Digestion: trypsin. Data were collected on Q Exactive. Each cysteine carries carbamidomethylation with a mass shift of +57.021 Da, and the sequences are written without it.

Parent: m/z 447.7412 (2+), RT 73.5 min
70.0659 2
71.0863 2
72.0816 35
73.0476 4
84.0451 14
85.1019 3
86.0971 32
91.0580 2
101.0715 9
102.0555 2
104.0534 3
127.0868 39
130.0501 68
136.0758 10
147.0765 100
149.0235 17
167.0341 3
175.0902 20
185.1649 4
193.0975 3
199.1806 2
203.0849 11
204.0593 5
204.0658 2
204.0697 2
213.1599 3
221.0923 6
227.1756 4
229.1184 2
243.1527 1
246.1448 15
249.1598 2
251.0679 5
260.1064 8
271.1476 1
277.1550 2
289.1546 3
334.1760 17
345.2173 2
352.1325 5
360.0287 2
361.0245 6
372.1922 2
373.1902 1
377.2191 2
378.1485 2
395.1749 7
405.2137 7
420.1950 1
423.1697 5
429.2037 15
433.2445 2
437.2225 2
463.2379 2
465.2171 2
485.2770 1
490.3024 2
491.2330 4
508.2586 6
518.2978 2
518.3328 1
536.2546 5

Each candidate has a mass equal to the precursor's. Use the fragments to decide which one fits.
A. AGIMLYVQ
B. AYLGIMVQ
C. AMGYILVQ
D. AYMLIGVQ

C
How many b and y ions match? 3 for A, 4 for B, 6 for C and 2 for D.

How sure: high, 99%
Annotation: {"immonium V": 72.0816, "immonium Q-NH3": 84.0451, "immonium L/I": 86.0971, "immonium Q": 101.0715, "immonium M": 104.0534, "y1-NH3+": 130.0501, "immonium Y": 136.0758, "y1+": 147.0765, "a2+": 175.0902, "int LV-CO": 185.1649, "int GY-CO": 193.0975, "int IL-CO": 199.1806, "b2+": 203.0849, "int LV": 213.1599, "int GY": 221.0923, "int IL": 227.1756, "y2-NH3+": 229.1184, "y2+": 246.1448, "int YI-CO": 249.1598, "b3+": 260.1064, "int YI": 277.1550, "int GYI": 334.1760, "int MGY": 352.1325, "a4+": 395.1749, "b4+": 423.1697, "int MGYI": 465.2171, "a5+": 508.2586, "b5+": 536.2546}